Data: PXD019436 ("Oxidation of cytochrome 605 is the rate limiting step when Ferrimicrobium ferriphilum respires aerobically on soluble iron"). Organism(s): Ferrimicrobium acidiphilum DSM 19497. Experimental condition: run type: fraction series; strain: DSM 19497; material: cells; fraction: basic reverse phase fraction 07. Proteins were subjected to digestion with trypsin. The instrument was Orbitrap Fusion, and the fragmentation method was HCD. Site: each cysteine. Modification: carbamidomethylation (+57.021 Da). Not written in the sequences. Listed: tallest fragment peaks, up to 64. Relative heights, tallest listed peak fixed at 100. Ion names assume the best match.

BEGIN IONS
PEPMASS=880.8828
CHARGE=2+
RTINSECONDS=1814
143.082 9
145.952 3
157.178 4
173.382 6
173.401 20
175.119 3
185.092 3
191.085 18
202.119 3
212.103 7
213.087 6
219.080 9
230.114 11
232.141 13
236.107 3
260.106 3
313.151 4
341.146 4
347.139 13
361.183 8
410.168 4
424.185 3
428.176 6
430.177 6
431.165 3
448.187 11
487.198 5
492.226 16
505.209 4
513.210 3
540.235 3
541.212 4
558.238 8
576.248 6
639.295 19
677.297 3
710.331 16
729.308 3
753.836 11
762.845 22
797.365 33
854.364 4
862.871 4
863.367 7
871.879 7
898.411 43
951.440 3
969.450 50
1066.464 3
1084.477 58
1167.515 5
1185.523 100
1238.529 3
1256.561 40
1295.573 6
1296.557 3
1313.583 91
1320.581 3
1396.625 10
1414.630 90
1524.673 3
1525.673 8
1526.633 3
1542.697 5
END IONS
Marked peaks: 1185.523 is y11; 1313.583 is y13; 1414.630 is y14; 1084.477 is y10; 969.450 is y9; 898.411 is y8; 1256.561 is y12; 797.365 is y7; 762.845 is y15-H2O++; 639.295 is y5; 191.085 is a2; 492.226 is y4; 710.331 is y6; 232.141 is y2; 347.139 is b3; 230.114 is int QT; 448.187 is b4; 1396.625 is y14-H2O; 219.080 is b2; 361.183 is y3; 558.238 is b6-H2O; 1525.673 is y15-NH3; 212.103 is int QT-H2O; 863.367 is b9; 871.879 is precursor-H2O++; 1295.573 is y13-H2O; 430.177 is b4-H2O; 576.248 is b6; 1542.697 is y15; 1167.515 is y11-H2O; 487.198 is b5-H2O; 505.209 is b5; 1296.557 is y13-NH3; 260.106 is int MQ; 175.119 is y1; 1066.464 is y10-H2O; 431.165 is b4-NH3; 951.440 is y9-H2O; 1524.673 is y15-H2O; 202.119 is int QT-CO; 677.297 is b7
Putative peptide: SMQTGATDATSAFMEGR
How sure: very strong, 99%
Modifications: none
Monoisotopic mass: 1759.7505 Da
Precursor mass error: +0.3 ppm
Matched intensity: 87%
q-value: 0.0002
Protein match: SCP-2 sterol transfer family protein (FEAC_01520, A0A0D8FY64)
Protein's organism: Ferrimicrobium acidiphilum
Measured neutral mass: 1759.751 Da